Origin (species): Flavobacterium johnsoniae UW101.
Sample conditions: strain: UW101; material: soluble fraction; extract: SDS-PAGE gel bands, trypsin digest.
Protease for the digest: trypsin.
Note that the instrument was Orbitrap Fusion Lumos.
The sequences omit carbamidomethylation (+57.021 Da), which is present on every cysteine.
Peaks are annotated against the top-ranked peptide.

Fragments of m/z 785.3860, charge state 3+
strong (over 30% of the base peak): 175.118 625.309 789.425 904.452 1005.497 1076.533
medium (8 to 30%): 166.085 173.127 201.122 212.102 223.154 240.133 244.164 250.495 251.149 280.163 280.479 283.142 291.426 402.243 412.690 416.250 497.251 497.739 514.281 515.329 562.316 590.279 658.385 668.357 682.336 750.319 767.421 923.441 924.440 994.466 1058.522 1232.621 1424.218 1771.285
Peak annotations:
- 175.118: y(1) +R
- 402.243: y(3) +NL
- 515.329: y(4) +I
- 658.385: y(5) +E(+14.02)
- 789.425: y(6) +M
- 904.452: y(7) +D
- 1005.497: y(8) +T
- 1076.533: y(9) +A
- 1232.621: y(11) +GV
- 497.251: b(4)
- 625.309: b(5) +Q
- 923.441: b(9)
- 994.466: b(10) +A
- 497.739: b(10) 2+
- 590.279: b(12) 2+ +QG
- 1058.522: y(9)-H2O
- 223.154: internal IH-CO
- 251.149: internal IH
ID: VM(+15.99)IHQPSGGAQGVATDME(+14.02)INLR
Confidence: more likely than not
Alternatives: VMIH(+15.99)QPSGGAQGVATDME(+14.02)INLR (less likely)
The site of the modification is ambiguous.
Taxon: Flavobacterium johnsoniae